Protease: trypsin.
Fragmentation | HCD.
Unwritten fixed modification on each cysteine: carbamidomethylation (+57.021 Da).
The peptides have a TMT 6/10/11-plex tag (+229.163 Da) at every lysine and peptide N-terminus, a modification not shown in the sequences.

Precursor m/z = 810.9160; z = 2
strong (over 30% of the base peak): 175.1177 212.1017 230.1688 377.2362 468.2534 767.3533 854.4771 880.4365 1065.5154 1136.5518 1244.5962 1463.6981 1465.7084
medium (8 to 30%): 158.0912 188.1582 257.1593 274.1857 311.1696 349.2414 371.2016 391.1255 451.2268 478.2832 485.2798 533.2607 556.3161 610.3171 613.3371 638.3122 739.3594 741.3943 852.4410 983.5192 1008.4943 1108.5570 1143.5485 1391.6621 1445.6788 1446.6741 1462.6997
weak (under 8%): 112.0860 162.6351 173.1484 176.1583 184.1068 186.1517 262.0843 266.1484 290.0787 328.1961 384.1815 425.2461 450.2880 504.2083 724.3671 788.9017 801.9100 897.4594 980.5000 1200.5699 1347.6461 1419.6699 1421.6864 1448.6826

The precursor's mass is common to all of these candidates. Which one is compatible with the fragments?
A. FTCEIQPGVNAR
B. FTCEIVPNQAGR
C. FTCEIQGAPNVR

Option C: FTCEIQGAPNVR.

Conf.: 99%
Fragment ions: 112.0860 imm. R-NH3, 158.0912 y1-NH3+, 175.1177 y1+, 184.1068 PN-CO internal, 212.1017 PN internal, 230.1688 whole tag, 257.1593 y2-NH3+, 262.0843 TC internal, 274.1857 y2+, 290.0787 CE internal, 311.1696 PNV internal, 349.2414 a1+, 371.2016 y7++, 377.2362 b1+, 391.1255 TCE internal, 450.2880 a2+, 468.2534 y4-NH3+, 478.2832 b2+, 485.2798 y4+, 504.2083 TCEI internal, 556.3161 y5+, 610.3171 a3+, 613.3371 y6+, 638.3122 b3+, 724.3671 y7-NH3+, 739.3594 a4+, 741.3943 y7+, 767.3533 b4+, 801.9100 p-H2O++, 852.4410 a5+, 854.4771 y8+, 880.4365 b5+, 980.5000 a6+, 983.5192 y9+, 1008.4943 b6+, 1065.5154 b7+, 1108.5570 a8+, 1136.5518 b8+, 1143.5485 y10+, 1244.5962 y11+, 1347.6461 b10+